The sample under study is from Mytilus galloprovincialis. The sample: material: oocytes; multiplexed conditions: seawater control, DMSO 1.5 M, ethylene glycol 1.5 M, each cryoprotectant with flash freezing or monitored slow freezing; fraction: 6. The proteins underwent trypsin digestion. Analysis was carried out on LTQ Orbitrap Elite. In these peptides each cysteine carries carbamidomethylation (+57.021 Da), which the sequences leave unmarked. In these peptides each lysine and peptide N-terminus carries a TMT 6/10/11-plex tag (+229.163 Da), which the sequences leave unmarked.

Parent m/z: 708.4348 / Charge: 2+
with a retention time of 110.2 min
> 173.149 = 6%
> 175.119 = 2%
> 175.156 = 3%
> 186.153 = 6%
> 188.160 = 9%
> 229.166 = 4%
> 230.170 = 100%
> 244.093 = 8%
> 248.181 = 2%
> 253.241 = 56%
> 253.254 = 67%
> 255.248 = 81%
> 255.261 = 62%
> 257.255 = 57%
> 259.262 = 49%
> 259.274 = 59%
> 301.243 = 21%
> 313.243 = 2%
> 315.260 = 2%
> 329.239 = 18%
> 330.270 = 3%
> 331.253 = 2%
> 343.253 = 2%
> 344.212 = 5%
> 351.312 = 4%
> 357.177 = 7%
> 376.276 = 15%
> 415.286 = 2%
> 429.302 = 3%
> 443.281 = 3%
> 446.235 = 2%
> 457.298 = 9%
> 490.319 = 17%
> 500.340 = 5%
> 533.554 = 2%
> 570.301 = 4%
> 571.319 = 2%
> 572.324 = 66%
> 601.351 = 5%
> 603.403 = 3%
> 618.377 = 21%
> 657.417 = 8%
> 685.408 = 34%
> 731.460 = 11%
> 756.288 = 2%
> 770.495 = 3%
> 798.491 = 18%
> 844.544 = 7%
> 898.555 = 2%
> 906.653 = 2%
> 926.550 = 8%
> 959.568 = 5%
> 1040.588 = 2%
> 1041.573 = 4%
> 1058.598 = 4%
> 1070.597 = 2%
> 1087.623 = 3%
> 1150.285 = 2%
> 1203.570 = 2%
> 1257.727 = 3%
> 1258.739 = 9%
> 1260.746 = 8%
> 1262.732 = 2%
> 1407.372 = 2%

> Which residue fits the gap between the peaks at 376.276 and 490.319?
It works out to 114.043, which fits asparagine (N) (residue mass 114.043).

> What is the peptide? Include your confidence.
{"VQN[+0.9840]LIQNK": "99%"}

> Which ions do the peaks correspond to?
230.170 intact tag, 301.243 a1, 329.239 b1, 357.177 internal-QN[+0.9840]L, 376.276 y1, 429.302 a2, 457.298 b2, 490.319 y2, 572.324 b3, 601.351 y3-NH3, 618.377 y3, 657.417 a4, 685.408 b4, 731.460 y4, 770.495 a5, 798.491 b5, 844.544 y5, 898.555 a6, 926.550 b6, 959.568 y6, 1040.588 b7, 1070.597 y7-NH3, 1087.623 y7

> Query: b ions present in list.
b1, b2, b3, b4, b5, b6 and b7.

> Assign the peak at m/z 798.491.
m/z: 798.491 | Ion: b5 | Description: the first 5 residues (VQNLI), charge 1+

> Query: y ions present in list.
y1, y2, y3, y4, y5, y6 and y7.